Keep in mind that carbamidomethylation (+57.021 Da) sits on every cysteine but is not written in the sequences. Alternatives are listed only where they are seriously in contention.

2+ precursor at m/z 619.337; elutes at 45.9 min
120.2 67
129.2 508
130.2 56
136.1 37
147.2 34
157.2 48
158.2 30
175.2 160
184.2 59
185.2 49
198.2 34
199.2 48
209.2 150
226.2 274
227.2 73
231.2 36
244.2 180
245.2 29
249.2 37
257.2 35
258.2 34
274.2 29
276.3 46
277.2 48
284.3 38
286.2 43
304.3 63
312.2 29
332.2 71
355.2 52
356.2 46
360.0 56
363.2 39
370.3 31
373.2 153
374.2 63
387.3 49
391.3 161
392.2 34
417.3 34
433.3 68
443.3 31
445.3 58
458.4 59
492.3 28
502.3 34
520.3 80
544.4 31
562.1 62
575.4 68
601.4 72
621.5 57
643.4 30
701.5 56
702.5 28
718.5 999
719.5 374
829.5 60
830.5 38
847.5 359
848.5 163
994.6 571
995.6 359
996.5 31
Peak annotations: 175.2 -> y1 +R; 274.2 -> y2 +V; 387.3 -> y3 +L; 458.4 -> y4 +A; 621.5 -> y5 +Y; 718.5 -> y6 +P; 847.5 -> y7 +E; 994.6 -> y8 +F; 244.2 -> b2 +DK; 391.3 -> b3 +F; 520.3 -> b4 +E; 157.2 -> y1-H2O; 257.2 -> y2-NH3; 701.5 -> y6-NH3; 829.5 -> y7-H2O; 226.2 -> b2-H2O; 373.2 -> b3-H2O; 502.3 -> b4-H2O; 363.2 -> a3; 492.3 -> a4; 120.2 -> imm(F); 136.1 -> imm(Y); 392.2 -> b3 isotope; 702.5 -> y6-NH3 isotope; 719.5 -> y6 isotope; 848.5 -> y7 isotope; 995.6 -> y8 isotope
Potential peptides:
* DKFEPYALVR (confidence 99%)
Theoretical neutral mass: 1236.6503 Da; Intensity explained: 66%; Bond coverage: 8 of 9; Observed mass: 1236.659 Da

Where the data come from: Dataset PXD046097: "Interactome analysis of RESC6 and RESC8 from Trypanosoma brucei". The biological source of the sample is Trypanosoma brucei. The proteins were cleaved with trypsin. Note that the data were acquired on Orbitrap Fusion Lumos with HCD fragmentation. Fragment m/z values are accurate only to about 0.5.